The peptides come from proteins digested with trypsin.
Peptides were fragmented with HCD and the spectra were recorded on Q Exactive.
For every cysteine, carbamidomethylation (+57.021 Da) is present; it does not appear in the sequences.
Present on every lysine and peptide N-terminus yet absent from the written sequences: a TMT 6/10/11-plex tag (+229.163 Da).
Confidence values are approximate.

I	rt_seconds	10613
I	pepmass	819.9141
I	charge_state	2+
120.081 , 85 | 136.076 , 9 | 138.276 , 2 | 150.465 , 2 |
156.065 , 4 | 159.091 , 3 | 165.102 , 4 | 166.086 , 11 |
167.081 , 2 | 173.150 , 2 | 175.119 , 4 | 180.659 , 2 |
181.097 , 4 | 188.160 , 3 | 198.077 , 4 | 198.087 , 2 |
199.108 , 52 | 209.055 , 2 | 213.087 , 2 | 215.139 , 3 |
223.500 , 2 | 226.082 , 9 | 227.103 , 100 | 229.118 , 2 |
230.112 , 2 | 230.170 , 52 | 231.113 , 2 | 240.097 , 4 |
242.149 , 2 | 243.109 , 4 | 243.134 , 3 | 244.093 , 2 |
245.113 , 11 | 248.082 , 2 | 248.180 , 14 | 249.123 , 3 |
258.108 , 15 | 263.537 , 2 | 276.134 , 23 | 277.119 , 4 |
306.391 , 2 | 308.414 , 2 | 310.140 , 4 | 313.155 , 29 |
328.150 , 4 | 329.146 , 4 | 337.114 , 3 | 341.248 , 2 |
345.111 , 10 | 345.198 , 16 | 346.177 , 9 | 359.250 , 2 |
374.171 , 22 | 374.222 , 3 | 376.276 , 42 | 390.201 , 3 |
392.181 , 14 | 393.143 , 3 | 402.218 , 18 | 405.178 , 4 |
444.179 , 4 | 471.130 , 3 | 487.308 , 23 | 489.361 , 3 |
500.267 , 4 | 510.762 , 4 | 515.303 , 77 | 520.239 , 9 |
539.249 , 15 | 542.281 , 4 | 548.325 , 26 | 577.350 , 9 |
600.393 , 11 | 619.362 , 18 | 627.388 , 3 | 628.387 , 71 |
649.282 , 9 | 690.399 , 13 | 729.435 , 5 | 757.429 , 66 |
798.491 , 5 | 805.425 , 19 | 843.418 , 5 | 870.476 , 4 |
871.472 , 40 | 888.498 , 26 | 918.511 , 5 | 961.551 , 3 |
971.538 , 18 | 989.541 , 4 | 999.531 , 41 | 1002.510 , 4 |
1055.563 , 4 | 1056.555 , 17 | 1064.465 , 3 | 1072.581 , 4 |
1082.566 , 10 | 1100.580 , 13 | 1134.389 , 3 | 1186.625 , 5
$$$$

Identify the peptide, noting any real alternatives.
DGLLENQTPEFF
Est. probability: 0.99

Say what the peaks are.
120.08 is immonium F, 166.09 is y1, 181.10 is internal TP-H2O, 199.11 is internal TP, 215.14 is internal LE-CO, 226.08 is internal EN-H2O, 227.10 is internal PE, 230.11 is internal QT, 230.17 is cleaved tag, 243.11 is internal NQ, 243.13 is internal LE, 244.09 is internal EN, 249.12 is internal EF-CO, 277.12 is internal EF, 310.14 is internal TPE-H2O, 313.16 is y2, 328.15 is internal TPE, 345.20 is b1, 374.17 is internal PEF, 374.22 is a2, 402.22 is b2, 487.31 is a3, 515.30 is b3, 539.25 is y4, 600.39 is a4, 628.39 is b4, 729.44 is a5, 757.43 is b5, 871.47 is b6, 971.54 is a7, 999.53 is b7, 1072.58 is a8, 1082.57 is b8-H2O, 1100.58 is b8

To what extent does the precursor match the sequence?
The m/z calculates to 819.9143, so the error is -0.2 ppm.